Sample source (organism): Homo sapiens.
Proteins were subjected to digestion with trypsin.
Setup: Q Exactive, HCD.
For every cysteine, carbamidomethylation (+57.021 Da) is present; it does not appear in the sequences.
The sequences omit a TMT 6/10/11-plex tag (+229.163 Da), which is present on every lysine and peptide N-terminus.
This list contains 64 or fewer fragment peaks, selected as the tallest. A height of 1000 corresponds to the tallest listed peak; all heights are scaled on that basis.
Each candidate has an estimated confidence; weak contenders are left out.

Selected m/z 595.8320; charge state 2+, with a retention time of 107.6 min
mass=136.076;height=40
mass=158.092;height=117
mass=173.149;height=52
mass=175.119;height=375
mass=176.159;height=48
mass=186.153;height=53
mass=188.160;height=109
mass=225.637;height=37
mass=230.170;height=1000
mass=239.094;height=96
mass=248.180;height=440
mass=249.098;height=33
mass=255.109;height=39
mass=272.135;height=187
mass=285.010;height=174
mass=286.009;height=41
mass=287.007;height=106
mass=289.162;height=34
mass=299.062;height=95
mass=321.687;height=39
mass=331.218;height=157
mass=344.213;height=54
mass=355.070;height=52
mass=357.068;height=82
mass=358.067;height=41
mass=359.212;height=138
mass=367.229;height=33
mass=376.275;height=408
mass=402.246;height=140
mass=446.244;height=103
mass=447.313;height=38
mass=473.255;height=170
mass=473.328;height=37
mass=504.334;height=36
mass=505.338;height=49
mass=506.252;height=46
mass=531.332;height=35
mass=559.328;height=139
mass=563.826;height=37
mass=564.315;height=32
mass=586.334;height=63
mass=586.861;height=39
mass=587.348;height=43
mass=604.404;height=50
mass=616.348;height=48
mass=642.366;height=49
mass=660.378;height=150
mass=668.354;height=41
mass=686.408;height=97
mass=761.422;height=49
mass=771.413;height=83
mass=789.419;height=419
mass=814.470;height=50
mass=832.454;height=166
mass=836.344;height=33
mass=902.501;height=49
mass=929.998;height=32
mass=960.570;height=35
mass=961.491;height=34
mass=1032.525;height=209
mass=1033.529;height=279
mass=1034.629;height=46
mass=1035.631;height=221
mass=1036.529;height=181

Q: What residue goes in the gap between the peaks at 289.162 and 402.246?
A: Subtraction gives 113.084, which matches the residue mass of leucine or isoleucine (L/I) (113.084).

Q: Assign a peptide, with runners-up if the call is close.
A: {"ESLTEINR": "99%"}

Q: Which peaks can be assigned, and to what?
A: 158.092 = y1-NH3 | 175.119 = y1 | 230.170 = intact tag | 272.135 = y2-NH3 | 289.162 = y2 | 331.218 = a1 | 359.212 = b1 | 402.246 = y3 | 446.244 = b2 | 531.332 = a3 | 559.328 = b3 | 642.366 = b4-H2O | 660.378 = b4 | 761.422 = a5 | 771.413 = b5-H2O | 789.419 = b5 | 832.454 = y7 | 902.501 = b6

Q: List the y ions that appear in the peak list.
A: y1, y2, y3 and y7.